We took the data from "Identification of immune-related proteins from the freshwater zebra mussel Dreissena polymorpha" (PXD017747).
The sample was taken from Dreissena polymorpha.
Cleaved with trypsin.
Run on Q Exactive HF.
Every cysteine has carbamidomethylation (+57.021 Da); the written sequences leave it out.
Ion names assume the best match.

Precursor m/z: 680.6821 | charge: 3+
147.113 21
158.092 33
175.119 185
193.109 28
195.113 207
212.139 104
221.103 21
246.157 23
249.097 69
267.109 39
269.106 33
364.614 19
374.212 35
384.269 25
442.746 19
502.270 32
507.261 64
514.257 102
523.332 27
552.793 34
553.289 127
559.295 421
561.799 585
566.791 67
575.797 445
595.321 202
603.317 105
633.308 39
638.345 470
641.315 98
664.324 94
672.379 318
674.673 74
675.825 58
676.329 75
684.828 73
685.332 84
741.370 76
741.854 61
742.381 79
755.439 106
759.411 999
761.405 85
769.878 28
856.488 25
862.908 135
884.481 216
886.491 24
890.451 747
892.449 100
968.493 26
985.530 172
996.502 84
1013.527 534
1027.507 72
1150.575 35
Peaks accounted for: none made
Best match: no peptide assigned